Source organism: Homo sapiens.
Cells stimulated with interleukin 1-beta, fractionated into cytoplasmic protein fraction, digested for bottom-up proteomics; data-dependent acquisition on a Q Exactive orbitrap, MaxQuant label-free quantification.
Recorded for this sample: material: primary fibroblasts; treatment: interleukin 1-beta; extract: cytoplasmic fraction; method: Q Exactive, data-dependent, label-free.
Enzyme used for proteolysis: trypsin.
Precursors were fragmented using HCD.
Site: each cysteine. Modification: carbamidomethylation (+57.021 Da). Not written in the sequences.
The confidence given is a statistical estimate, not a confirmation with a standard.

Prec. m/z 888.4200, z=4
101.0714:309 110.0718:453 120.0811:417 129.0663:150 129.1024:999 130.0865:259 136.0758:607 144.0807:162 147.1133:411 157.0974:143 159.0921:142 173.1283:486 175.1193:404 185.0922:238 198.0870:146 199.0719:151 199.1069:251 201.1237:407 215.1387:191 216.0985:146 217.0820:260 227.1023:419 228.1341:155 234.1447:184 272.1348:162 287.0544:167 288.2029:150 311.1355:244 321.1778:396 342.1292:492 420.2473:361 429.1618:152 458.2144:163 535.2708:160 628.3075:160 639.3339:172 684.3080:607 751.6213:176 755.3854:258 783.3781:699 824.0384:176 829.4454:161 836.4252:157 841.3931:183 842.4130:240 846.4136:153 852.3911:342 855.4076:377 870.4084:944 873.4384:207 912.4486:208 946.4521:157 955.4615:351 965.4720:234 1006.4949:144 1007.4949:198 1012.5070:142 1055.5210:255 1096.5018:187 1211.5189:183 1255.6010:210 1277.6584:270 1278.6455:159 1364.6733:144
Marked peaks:
mz,ion
147.1133,y1
234.1447,y2
321.1778,y3
420.2473,y4
535.2708,y5
836.4252,y8
965.4720,y9
1277.6584,y12
639.3339,y12^2
1364.6733,y13
855.4076,y16^2
955.4615,y18^2
1055.5210,y20^2
272.1348,b2
458.2144,b3
684.3080,b5
783.3781,b6
870.4084,b7
1096.5018,b9
1211.5189,b10
129.1024,y1-18
130.0865,y1-17
946.4521,y18-18^2
852.3911,b7-18
755.3854,a6
842.4130,a7
157.0974,internal SP-28
173.1283,internal SL-28
185.0922,internal SP
199.0719,internal DT-18
199.1069,internal PE-28
201.1237,internal SL
217.0820,internal DT
227.1023,internal PE
342.1292,internal PED
429.1618,internal SPED
159.0921,imm W
Proposed sequence: DRWPEVSPEDTQ(+0.98)SLSLSEESPSKETSLDVSSK
Match confidence: 0.75
Other candidates: DRWPEVSPEDTQSLSLSEESPSKETSLDVSSK with an M+1 precursor, probability 0.20
Protein: Microtubule-associated protein 1A (MAP1A, P78559)
Residues: 1184-1215
Organism: Homo sapiens